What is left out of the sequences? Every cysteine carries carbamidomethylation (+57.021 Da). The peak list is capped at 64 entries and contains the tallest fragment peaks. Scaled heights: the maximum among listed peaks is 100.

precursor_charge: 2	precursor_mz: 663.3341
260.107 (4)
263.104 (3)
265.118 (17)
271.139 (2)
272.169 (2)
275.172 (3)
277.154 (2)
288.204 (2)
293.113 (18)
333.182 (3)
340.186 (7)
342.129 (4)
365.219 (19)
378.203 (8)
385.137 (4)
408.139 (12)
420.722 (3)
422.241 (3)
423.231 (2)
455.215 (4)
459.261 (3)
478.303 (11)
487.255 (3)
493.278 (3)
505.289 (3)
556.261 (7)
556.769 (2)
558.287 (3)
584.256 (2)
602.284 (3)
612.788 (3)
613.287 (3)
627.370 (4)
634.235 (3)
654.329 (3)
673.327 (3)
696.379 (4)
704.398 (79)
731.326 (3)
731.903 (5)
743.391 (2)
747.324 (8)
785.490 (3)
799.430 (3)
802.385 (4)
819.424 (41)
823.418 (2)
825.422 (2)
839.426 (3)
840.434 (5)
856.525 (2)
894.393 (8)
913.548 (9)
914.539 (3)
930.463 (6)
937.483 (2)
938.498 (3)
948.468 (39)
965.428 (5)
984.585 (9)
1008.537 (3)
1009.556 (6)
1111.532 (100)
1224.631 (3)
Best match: TLYEDPEIFAK - secure
Chemical formula: C62H92N12O20 | Calculated monoisotopic mass: 1324.6551 Da | Explained intensity: 69% | Bond coverage: 6 of 10 | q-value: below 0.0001 | From protein: Deoxynucleoside kinase family protein (MXAN_2591, Q1D963) | Location: 89-99 | Observed mass: 1324.654 Da | Stretches of unproven order: T1-L2, P6-E7, F9-K11
Annotation: 1111.532 = y9, 704.398 = y6, 819.424 = y7, 948.468 = y8, 365.219 = y3, 293.113 = internal YE, 265.118 = internal YE-CO, 408.139 = internal YED, 478.303 = y4, 378.203 = b3, 340.186 = internal PEI, 930.463 = y8-H2O, 342.129 = internal EDP, 455.215 = internal DPEI, 654.329 = p-H2O(2+), 487.255 = internal PEIF, 277.154 = internal LY
Apparently also in the isolation window: AAAQAGADVIAVIR [z=2] - 288.204 = y2, 785.490 = y7, 856.525 = y8, 913.548 = y9, 984.585 = y10

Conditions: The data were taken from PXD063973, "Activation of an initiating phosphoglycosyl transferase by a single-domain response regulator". Source species: Myxococcus xanthus DK 1622. Recorded for this sample: strain: DK1622 background; material: cells. The proteins underwent trypsin digestion. Fragmentation: HCD; instrument: Orbitrap Exploris 480.